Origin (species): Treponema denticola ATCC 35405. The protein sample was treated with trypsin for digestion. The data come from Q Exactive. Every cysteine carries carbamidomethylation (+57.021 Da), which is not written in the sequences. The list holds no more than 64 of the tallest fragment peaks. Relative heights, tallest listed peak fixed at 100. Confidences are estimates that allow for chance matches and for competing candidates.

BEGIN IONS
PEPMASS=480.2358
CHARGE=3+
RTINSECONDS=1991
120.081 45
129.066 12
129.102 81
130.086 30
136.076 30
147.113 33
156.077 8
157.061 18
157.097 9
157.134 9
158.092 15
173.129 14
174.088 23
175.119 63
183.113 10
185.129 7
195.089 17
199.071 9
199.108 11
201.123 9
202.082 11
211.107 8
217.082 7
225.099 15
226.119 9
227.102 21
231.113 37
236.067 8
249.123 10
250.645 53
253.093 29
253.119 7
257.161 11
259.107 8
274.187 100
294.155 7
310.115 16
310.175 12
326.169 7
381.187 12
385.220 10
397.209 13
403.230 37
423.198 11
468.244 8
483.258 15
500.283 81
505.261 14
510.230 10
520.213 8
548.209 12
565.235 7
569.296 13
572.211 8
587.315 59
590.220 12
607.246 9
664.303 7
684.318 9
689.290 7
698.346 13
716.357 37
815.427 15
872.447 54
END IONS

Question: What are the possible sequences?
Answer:
  NSLDHGVESPEVR, probability 0.99

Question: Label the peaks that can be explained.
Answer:
y1 +R	175.119
y2 +V	274.187
y3 +E	403.230
y4 +P	500.283
y4(2+)	250.645
y5 +S	587.315
y6 +E	716.357
y7 +V	815.427
y8 +G	872.447
y9(2+) +H	505.261
b2 +NS	202.082
y1-NH3	158.092
y2-NH3	257.161
y3-H2O	385.220
y4-NH3	483.258
y6-H2O	698.346
b6-NH3	607.246
b10-NH3(2+)	510.230
a2	174.088
internal GV-CO	129.102
internal GV	157.097
internal SL-CO	173.129
internal SL-H2O	183.113
internal HG	195.089
internal ES-H2O	199.071
internal PE-CO	199.108
internal SL	201.123
internal ES	217.082
internal DH-CO	225.099
internal PE	227.102
internal DH	253.093
internal HGV	294.155
internal DHG	310.115
internal PEV	326.169
internal LDHG	423.198

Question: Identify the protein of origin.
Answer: Chemotaxis protein CheA (cheA, F7IW68), residues 520 to 532.

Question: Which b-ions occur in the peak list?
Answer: b2.

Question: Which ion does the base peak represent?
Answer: The ion observed at m/z 274.187 is y2. It represents the last 2 residues (VR), charge 1+.

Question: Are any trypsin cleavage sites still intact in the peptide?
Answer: No, none.